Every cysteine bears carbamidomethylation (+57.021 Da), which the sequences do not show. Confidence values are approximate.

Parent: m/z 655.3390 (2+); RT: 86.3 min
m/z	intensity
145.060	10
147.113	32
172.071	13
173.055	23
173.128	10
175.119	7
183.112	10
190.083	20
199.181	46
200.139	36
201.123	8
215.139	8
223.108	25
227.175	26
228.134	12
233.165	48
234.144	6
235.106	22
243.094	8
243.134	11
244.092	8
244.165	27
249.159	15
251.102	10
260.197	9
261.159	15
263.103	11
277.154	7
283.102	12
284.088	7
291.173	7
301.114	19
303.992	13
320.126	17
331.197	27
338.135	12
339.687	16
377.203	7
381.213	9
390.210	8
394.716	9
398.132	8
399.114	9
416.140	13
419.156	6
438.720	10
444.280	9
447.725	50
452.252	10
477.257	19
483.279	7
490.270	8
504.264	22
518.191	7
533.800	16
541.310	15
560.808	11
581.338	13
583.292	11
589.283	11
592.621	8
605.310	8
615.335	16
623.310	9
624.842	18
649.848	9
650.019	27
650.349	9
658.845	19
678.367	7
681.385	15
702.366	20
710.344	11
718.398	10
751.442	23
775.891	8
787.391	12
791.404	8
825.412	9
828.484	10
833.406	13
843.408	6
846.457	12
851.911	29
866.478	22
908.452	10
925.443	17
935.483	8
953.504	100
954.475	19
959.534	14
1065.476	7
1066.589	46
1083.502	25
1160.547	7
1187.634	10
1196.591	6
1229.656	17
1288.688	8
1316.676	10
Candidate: LLEEEIMAFSK
How sure: probable, 90%
Monoisotopic mass: 1308.6635 Da; Intensity explained: 13%; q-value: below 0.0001; Taxon: Bos taurus; Neutral mass: 1308.663 Da; Residues the ladder does not order: E5-I6
Labelled peaks:
| m/z | ion |
|---|---|
| 147.113 | y1 |
| 199.181 | a2 |
| 227.175 | b2 |
| 234.144 | y2 |
| 339.687 | y6-H2O 2+ |
| 381.213 | y3 |
| 452.252 | y4 |
| 583.292 | y5 |
| 678.367 | y6-H2O |
| 825.412 | y7 |
| 1083.502 | y9 |
| 1196.591 | y10 |
Probably co-isolated: RLEAAHTDLLQLLESEK (3+), giving b5 541.310, y5 605.310, y6 718.398, y7 846.457, y8 959.534

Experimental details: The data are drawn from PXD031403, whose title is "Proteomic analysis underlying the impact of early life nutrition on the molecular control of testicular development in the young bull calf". This sample is of Bos taurus origin. Conditions of this sample: material: testes parenchyma. Proteins were proteolysed with trypsin. Instrument: Q Exactive, HCD.